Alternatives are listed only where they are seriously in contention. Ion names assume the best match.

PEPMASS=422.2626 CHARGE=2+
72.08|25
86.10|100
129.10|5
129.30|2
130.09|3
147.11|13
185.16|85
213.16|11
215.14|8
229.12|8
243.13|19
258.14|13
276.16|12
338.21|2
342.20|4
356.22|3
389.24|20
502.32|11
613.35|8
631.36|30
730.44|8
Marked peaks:
86.10,L/I immonium
185.16,a2
631.36,y5
72.08,V immonium
389.24,y3
243.13,int. EI
258.14,y2-H2O
147.11,y1
276.16,y2
213.16,b2
502.32,y4
215.14,int. EI-CO
229.12,int. VE
613.35,y5-H2O
730.44,y6
129.10,y1-H2O
342.20,b3
130.09,y1-NH3
Sequences that fit:
#1 LVEILEK [very high]
PTMs: none
Chemical formula: C39H70N8O12
Calculated mass: 842.5113 Da
Mass error: -0.8 ppm
Share of listed intensity explained: 98%
Bonds covered: 6 of 6
Residues the ladder does not order: none

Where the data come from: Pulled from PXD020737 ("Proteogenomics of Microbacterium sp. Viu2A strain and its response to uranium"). Organism(s): Microbacterium sp. Sample conditions: strain: Viu2A. Proteins were proteolysed with trypsin. Instrument used: Q Exactive HF.